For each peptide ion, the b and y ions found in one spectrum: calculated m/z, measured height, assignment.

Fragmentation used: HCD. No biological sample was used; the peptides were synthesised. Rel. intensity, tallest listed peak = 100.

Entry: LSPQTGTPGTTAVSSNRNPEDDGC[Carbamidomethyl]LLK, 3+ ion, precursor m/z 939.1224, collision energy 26
147.113, 3 (y(1))
201.123, 3 (b(2))
260.197, 3 (y(2))
373.281, 1 (y(3))
426.235, 2 (b(4))
527.282, 3 (b(5))
584.304, 1 (b(6))
590.333, 15 (y(5))
685.352, 4 (b(7))
705.360, 11 (y(6))
759.354, 1 (y(13)++)
802.870, 3 (y(14)++)
820.387, 2 (y(7))
852.404, 3 (y(15)++)
887.923, 2 (y(16)++)
938.447, 3 (y(17)++)
988.971, 2 (y(18)++)
1017.481, 4 (y(19)++)
1046.482, 3 (y(9))
1066.008, 100 (y(20)++)
1116.532, 11 (y(21)++)
1145.042, 35 (y(22)++)
1160.525, 1 (y(10))
1195.566, 57 (y(23)++)
1259.596, 6 (y(24)++)
1308.122, 6 (y(25)++)
1351.638, 1 (y(26)++)
1604.733, 1 (y(14))

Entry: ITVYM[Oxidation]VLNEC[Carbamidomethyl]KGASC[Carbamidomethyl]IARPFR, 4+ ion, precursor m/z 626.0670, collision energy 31
175.119, 22 (y(1))
215.139, 57 (b(2))
314.207, 3 (b(3))
419.240, 16 (y(3))
474.908, 6 (y(12)+++)
503.766, 8 (y(8)++)
539.285, 10 (y(9)++)
555.936, 14 (y(14)+++)
567.795, 53 (y(10)++)
593.631, 35 (y(15)+++)
624.306, 3 (b(5))
626.654, 43 (y(16)+++)
631.843, 20 (y(11)++)
675.666, 42 (y(17)+++)
711.858, 42 (y(12)++)
712.849, 12 (b(12)++)
730.020, 49 (y(18)+++)
763.043, 13 (y(19)+++)
776.380, 36 (y(13)++)
776.383, 36 (b(20)+++)
796.726, 5 (y(20)+++)
833.401, 100 (y(14)++)
889.943, 90 (y(15)++)
939.477, 66 (y(16)++)
1012.995, 14 (y(17)++)
1094.527, 8 (y(18)++)

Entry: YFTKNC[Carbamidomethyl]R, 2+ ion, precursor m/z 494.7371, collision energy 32
175.119, 9 (y(1))
289.147, 5 (y(4)++)
311.139, 15 (b(2))
335.150, 4 (y(2))
339.671, 21 (y(5)++)
412.187, 2 (b(3))
413.205, 39 (y(6)++)
449.193, 29 (y(3))
577.287, 31 (y(4))
678.335, 100 (y(5))
825.404, 18 (y(6))

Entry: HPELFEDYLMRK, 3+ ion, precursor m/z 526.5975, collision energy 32
147.113, 8 (y(1))
217.631, 1 (y(3)++)
235.119, 36 (b(2))
274.173, 14 (y(4)++)
303.214, 11 (y(2))
312.661, 1 (b(5)++)
355.705, 44 (y(5)++)
364.162, 9 (b(3))
377.182, 2 (b(6)++)
413.218, 15 (y(6)++)
434.254, 89 (y(3))
434.695, 1 (b(7)++)
477.246, 56 (b(4))
477.739, 4 (y(7)++)
547.338, 100 (y(4))
551.273, 6 (y(8)++)
607.816, 12 (y(9)++)
624.314, 51 (b(5))
672.337, 9 (y(10)++)
710.402, 53 (y(5))
716.340, 6 (b(11)++)
720.863, 54 (y(11)++)
753.357, 17 (b(6))
825.429, 51 (y(6))
868.384, 51 (b(7))
954.471, 27 (y(7))
1031.447, 14 (b(8))
1101.540, 14 (y(8))
1214.624, 13 (y(9))
1343.666, 4 (y(10))

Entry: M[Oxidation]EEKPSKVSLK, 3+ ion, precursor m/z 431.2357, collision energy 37
147.113, 100 (y(1))
223.652, 2 (y(4)++)
260.197, 32 (y(2))
277.085, 10 (b(2))
287.700, 3 (y(5)++)
331.216, 3 (y(6)++)
347.229, 75 (y(3))
379.742, 32 (y(7)++)
406.128, 9 (b(3))
443.790, 8 (y(8)++)
446.297, 59 (y(4))
508.311, 1 (y(9)++)
516.755, 1 (b(9)++)
572.832, 2 (y(10)++)
574.392, 17 (y(5))
661.424, 30 (y(6))
758.477, 67 (y(7))
846.403, 1 (b(7))
886.572, 2 (y(8))

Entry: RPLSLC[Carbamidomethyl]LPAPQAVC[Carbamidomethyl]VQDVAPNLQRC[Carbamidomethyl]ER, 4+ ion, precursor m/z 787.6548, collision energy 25
175.119, 2 (y(1))
364.200, 5 (b(6)++)
420.742, 13 (b(7)++)
469.268, 17 (b(8)++)
504.787, 10 (b(9)++)
536.769, 1 (y(8)++)
553.313, 2 (b(10)++)
567.361, 2 (b(5))
572.288, 2 (y(9)++)
582.279, 3 (y(14)+++)
615.302, 3 (y(15)+++)
617.342, 6 (b(11)++)
621.822, 7 (y(10)++)
652.861, 17 (b(12)++)
679.336, 6 (y(11)++)
702.395, 5 (b(13)++)
714.018, 100 (y(18)+++)
727.392, 15 (b(6))
737.697, 1 (y(19)+++)
743.365, 14 (y(12)++)
770.048, 19 (y(20)+++)
782.410, 9 (b(14)++)
792.899, 11 (y(13)++)
807.742, 1 (y(21)+++)
831.945, 2 (b(15)++)
840.476, 33 (b(7))
872.914, 32 (y(14)++)
895.476, 2 (b(24)+++)
895.974, 1 (b(16)++)
922.449, 23 (y(15)++)
957.967, 21 (y(16)++)
1008.566, 44 (b(9))
1021.997, 5 (y(17)++)
1070.523, 43 (y(18)++)
1072.532, 2 (y(8))
1106.042, 4 (y(19)++)
1154.568, 16 (y(20)++)
1233.677, 1 (b(11))
1242.637, 1 (y(10))
1403.783, 1 (b(13))

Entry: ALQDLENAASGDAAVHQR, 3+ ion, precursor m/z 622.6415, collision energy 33
175.119, 18 (y(1))
185.128, 38 (b(2))
220.622, 8 (y(3)++)
270.156, 5 (y(4)++)
303.178, 33 (y(2))
305.675, 5 (y(5)++)
313.187, 12 (b(3))
341.193, 12 (y(6)++)
398.707, 3 (y(7)++)
427.217, 12 (y(8)++)
428.214, 27 (b(4))
440.236, 79 (y(3))
470.733, 33 (y(9)++)
506.252, 26 (y(10)++)
539.305, 40 (y(4))
541.298, 5 (b(5))
541.771, 20 (y(11)++)
598.792, 20 (y(12)++)
610.342, 36 (y(5))
663.313, 17 (y(13)++)
670.341, 3 (b(6))
681.379, 55 (y(6))
719.855, 11 (y(14)++)
777.369, 15 (y(15)++)
784.384, 4 (b(7))
796.406, 19 (y(7))
841.398, 7 (y(16)++)
853.427, 56 (y(8))
855.421, 10 (b(8))
940.460, 100 (y(9))
1011.497, 58 (y(10))
1013.490, 9 (b(10))
1082.534, 21 (y(11))
1196.577, 15 (y(12))
1325.619, 6 (y(13))
1327.612, 2 (b(14))
1438.703, 1 (y(14))

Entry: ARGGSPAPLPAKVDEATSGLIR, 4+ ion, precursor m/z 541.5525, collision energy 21
175.119, 1 (y(1))
229.658, 1 (y(4)++)
263.640, 34 (b(6)++)
273.174, 2 (y(5)++)
285.167, 9 (b(3))
288.203, 1 (y(2))
299.159, 23 (b(7)++)
323.698, 3 (y(6)++)
347.685, 42 (b(8)++)
359.216, 1 (y(7)++)
401.287, 1 (y(3))
404.227, 11 (b(9)++)
429.220, 5 (b(5))
452.754, 1 (b(10)++)
452.921, 8 (y(13)+++)
458.309, 6 (y(4))
482.928, 1 (b(15)+++)
506.607, 1 (b(16)+++)
522.966, 59 (y(15)+++)
526.273, 1 (b(6))
540.290, 2 (b(17)+++)
545.341, 9 (y(5))
578.996, 1 (y(17)+++)
594.833, 1 (y(11)++)
597.310, 62 (b(7))
630.351, 1 (y(12)++)
646.388, 5 (y(6))
659.367, 1 (b(14)++)
678.878, 100 (y(13)++)
717.425, 1 (y(7))
723.889, 3 (b(15)++)
735.420, 6 (y(14)++)
759.407, 6 (b(16)++)
783.946, 53 (y(15)++)
807.447, 5 (b(9))
809.931, 1 (b(17)++)
819.465, 1 (y(16)++)
846.468, 1 (y(8))
961.495, 1 (y(9))
1060.563, 1 (y(10))

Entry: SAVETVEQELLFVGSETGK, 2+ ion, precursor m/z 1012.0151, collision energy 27
147.113, 2 (y(1))
159.076, 8 (b(2))
204.134, 13 (y(2))
258.145, 20 (b(3))
305.182, 18 (y(3))
387.187, 18 (b(4))
434.225, 9 (y(4))
488.235, 22 (b(5))
521.257, 18 (y(5))
578.278, 100 (y(6))
587.304, 14 (b(6))
677.346, 51 (y(7))
716.346, 11 (b(7))
824.415, 93 (y(8))
844.405, 9 (b(8))
883.446, 5 (y(16)++)
937.499, 54 (y(9))
973.447, 22 (b(9))
1050.583, 36 (y(10))
1086.531, 24 (b(10))
1179.626, 34 (y(11))
1199.615, 15 (b(11))
1307.684, 38 (y(12))
1346.684, 7 (b(12))
1436.727, 80 (y(13))
1445.752, 4 (b(13))
1535.795, 24 (y(14))
1636.843, 22 (y(15))
1765.885, 4 (y(16))

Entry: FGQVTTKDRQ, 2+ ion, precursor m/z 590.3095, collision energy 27
147.076, 10 (y(1))
205.097, 7 (b(2))
303.178, 28 (y(2))
333.156, 71 (b(3))
374.701, 6 (y(6)++)
418.204, 40 (y(3))
424.235, 15 (y(7)++)
432.224, 16 (b(4))
488.265, 29 (y(8)++)
516.775, 54 (y(9)++)
517.275, 37 (b(9)++)
533.272, 8 (b(5))
546.299, 20 (y(4))
634.320, 3 (b(6))
647.347, 36 (y(5))
748.395, 100 (y(6))
762.414, 6 (b(7))
847.463, 43 (y(7))
877.441, 11 (b(8))
975.522, 4 (y(8))
1032.543, 4 (y(9))
1033.542, 3 (b(9))

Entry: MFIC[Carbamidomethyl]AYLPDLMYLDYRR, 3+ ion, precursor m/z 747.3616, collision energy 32
175.119, 26 (y(1))
247.645, 4 (y(3)++)
279.116, 91 (b(2))
392.200, 16 (b(3))
494.283, 34 (y(3))
565.295, 55 (y(8)++)
609.310, 6 (y(4))
671.335, 67 (y(10)++)
722.394, 3 (y(5))
727.877, 28 (y(11)++)
809.408, 62 (y(12)++)
844.927, 68 (y(13)++)
885.458, 4 (y(6))
924.942, 100 (y(14)++)
981.484, 43 (y(15)++)
1016.498, 3 (y(7))
1055.018, 5 (y(16)++)
1129.582, 7 (y(8))
1341.662, 13 (y(10))

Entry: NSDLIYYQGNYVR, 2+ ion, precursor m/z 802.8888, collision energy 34
175.119, 92 (y(1))
202.082, 68 (b(2))
317.109, 81 (b(3))
430.193, 37 (b(4))
608.315, 22 (y(5))
736.374, 29 (y(6))
899.437, 48 (y(7))
1062.500, 100 (y(8))
1175.584, 33 (y(9))
1288.668, 17 (y(10))